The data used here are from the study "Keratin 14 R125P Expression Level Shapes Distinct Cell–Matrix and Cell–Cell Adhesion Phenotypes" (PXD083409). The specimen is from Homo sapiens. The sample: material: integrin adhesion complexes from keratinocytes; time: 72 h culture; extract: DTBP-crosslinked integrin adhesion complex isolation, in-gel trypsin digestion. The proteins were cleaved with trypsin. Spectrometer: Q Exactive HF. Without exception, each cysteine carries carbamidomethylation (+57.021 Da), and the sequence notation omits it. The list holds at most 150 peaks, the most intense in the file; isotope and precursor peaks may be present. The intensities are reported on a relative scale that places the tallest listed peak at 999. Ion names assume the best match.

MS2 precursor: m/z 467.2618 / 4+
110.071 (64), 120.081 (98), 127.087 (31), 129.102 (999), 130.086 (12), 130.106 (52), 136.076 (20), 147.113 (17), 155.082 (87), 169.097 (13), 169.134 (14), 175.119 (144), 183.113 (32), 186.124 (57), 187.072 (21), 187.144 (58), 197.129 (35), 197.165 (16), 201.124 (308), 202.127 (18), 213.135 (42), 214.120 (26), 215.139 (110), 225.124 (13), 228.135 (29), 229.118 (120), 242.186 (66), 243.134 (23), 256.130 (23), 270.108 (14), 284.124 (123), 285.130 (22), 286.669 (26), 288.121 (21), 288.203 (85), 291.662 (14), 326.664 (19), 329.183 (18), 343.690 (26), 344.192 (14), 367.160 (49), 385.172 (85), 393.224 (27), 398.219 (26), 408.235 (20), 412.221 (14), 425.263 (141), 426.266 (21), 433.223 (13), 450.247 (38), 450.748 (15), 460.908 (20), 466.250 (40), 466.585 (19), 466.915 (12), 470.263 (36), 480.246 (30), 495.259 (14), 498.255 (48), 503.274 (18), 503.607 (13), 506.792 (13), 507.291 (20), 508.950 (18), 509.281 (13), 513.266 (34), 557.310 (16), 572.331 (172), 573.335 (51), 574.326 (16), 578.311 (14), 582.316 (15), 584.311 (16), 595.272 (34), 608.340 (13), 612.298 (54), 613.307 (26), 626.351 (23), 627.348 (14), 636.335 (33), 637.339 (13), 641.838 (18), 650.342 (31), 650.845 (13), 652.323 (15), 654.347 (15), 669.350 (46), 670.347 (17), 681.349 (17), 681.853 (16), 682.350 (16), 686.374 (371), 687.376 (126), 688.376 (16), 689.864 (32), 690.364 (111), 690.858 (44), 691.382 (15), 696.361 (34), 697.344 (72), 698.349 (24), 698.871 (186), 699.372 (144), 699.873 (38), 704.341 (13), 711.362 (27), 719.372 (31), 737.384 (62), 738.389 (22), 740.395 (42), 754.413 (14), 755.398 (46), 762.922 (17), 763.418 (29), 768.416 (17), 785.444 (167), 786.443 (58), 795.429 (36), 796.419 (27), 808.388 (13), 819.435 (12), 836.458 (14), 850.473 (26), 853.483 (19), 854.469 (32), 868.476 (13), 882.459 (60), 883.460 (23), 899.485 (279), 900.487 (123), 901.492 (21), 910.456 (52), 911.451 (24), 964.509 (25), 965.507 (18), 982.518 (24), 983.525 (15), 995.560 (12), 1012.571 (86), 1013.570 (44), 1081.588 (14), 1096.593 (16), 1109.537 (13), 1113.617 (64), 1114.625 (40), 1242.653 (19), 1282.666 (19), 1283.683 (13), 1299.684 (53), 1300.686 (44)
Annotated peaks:
175.119  y1
288.203  y2
425.263  y3
213.135  y3^2
572.331  y4
286.669  y4^2
686.374  y5
343.690  y5^2
785.444  y6
393.224  y6^2
899.485  y7
450.247  y7^2
1012.571  y8
506.792  y8^2
1113.617  y9
557.310  y9^2
1242.653  y10
1299.684  y11
650.342  y11^2
698.871  y12^2
762.922  y13^2
508.950  y13^3
229.118  b2
854.469  b8
1081.588  b10
408.235  y3-NH3
669.350  y5-NH3
768.416  y6-NH3
882.459  y7-NH3
1096.593  y9-NH3
1282.666  y11-NH3
641.838  y11-NH3^2
689.864  y12-H2O^2
690.364  y12-NH3^2
754.413  y13-NH3^2
836.458  b8-H2O
582.316  b11-NH3^2
201.124  a2
127.087  internal PG-CO
155.082  internal PG
186.124  internal NV-CO
187.072  internal GE
187.144  internal TL-CO
197.129  internal TL-H2O
214.120  internal NV
215.139  internal TL
225.124  internal EL-H2O
228.135  internal LN
242.186  internal LK
243.134  internal EL
270.108  internal GET-H2O
284.124  internal PGE
288.121  internal GET
329.183  internal TLN
385.172  internal PGET
398.219  internal FHL
412.221  internal KPGE
498.255  internal PGETL
612.298  internal PGETLN
110.071  imm. H
120.081  imm. F
202.127  a2 iso1
285.130  internal PGE iso1
344.192  y5^2 iso1
426.266  y3 iso1
450.748  y7^2 iso1
509.281  y13^3 iso1
573.335  y4 iso1
613.307  internal PGETLN iso1
650.845  y11^2 iso1
687.376  y5 iso1
688.376  y5 iso2
699.372  y12^2 iso1
699.873  y12^2 iso2
763.418  y13^2 iso1
786.443  y6 iso1
883.460  y7-NH3 iso1
900.487  y7 iso1
901.492  y7 iso2
1013.570  y8 iso1
1114.625  y9 iso1
1300.686  y11 iso1
Interpretation: VELKPGETLNVNFHLR, 0.99
Mods: none | Error: +1.2 ppm | Intensity explained: 65% | Cleavages seen: 14 of 15 | Protein match: Complement C3 (C3, Q2UVX4) | Order not fixed by the main ion series: V1-E2